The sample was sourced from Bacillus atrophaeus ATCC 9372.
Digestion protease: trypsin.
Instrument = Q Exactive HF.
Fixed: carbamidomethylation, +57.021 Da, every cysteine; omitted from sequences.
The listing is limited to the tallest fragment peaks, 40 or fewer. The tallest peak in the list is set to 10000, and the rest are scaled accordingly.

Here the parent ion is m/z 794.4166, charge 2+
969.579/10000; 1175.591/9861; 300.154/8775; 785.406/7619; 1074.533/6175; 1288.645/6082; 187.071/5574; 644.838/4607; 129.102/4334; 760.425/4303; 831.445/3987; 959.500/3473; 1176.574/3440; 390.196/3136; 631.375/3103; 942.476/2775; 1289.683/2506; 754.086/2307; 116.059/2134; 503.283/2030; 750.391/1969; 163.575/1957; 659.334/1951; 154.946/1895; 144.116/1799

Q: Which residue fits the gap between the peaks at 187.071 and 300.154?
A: The residue mass of leucine or isoleucine (L/I) is 113.084, which matches the gap of 113.083.

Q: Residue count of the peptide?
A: 14 residues in total.

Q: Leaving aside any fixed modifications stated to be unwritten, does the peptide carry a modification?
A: No, nothing to report.

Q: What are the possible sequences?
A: {"EGILTDQAEKLNEK": "confident"}

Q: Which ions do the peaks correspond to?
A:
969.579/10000 unassigned; 1175.591/9861 y10; 300.154/8775 b3; 785.406/7619 parent-18^2; 1074.533/6175 y9; 1288.645/6082 unassigned; 187.071/5574 b2; 644.838/4607 y11^2; 129.102/4334 y1-18; 760.425/4303 y6; 831.445/3987 y7; 959.500/3473 y8; 1176.574/3440 unassigned; 390.196/3136 y3; 631.375/3103 y5; 942.476/2775 y8-17; 1289.683/2506 unassigned; 754.086/2307 unassigned; 116.059/2134 unassigned; 503.283/2030 y4; 750.391/1969 unassigned; 163.575/1957 unassigned; 659.334/1951 unassigned; 154.946/1895 unassigned; 144.116/1799 unassigned

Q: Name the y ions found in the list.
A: y3, y4, y5, y6, y7, y8, y9, y10 and y11.

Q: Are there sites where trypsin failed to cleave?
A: Missed after K10; count 1.